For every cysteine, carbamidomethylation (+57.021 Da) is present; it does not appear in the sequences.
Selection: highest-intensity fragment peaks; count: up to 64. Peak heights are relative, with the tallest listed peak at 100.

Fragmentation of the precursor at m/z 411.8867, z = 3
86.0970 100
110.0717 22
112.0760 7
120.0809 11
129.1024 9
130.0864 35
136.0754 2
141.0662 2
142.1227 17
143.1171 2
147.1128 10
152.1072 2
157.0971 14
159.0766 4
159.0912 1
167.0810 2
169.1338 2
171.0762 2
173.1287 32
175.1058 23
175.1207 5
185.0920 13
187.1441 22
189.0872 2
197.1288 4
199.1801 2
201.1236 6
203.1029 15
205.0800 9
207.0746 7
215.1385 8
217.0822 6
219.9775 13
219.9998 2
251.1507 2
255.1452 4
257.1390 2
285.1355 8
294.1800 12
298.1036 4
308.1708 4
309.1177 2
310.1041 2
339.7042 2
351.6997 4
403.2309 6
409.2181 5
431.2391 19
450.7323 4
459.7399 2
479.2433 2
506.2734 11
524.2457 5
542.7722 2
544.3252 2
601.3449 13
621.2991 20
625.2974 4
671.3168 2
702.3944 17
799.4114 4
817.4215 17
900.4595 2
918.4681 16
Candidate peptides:
* ITTTDTGIHFK, 99%
Modifications: none; Chemical formula: C55H88N14O18; Monoisotopic mass: 1232.6401 Da; Mass error: -1.5 ppm; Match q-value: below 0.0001; From protein: Tubulin polymerization-promoting protein homolog (ringer, Q9VV43); Residues: 76-86; Precursor neutral mass: 1232.638 Da
Assigned peaks:
m/z 86.0970: imm L/I
m/z 130.0864: y1-NH3
m/z 175.1058: internal TT-CO
m/z 110.0717: imm H
m/z 187.1441: a2
m/z 431.2391: y3
m/z 702.3944: y6
m/z 817.4215: y7
m/z 918.4681: y8
m/z 203.1029: internal TT
m/z 185.0920: internal TT-H2O
m/z 601.3449: y5
m/z 294.1800: y2
m/z 120.0809: imm F
m/z 147.1128: y1
m/z 129.1024: y1-H2O
m/z 215.1385: b2
m/z 285.1355: internal HF
m/z 217.0822: internal TD
m/z 409.2181: y7++
m/z 159.0766: internal TG
m/z 799.4114: y7-H2O
m/z 308.1708: internal GIH
m/z 450.7323: y8-H2O++
m/z 197.1288: b2-H2O
m/z 351.6997: y6++
m/z 900.4595: y8-H2O
m/z 141.0662: internal TG-H2O
m/z 251.1507: internal IH
m/z 189.0872: internal TD-CO
m/z 459.7399: y8++
m/z 257.1390: internal HF-CO
m/z 544.3252: y4

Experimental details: The sample originates from Drosophila melanogaster. Dissected flight muscle (30 flies per sample) processed with iST kit (trypsin); peptides separated on 25 cm C18 nanoLC column, 100 min gradient; Q Exactive HF, data-dependent top-10 acquisition, label-free. Peptides were produced with trypsin as the protease. The fragmentation method was HCD, and the measurements were made on Q Exactive HF.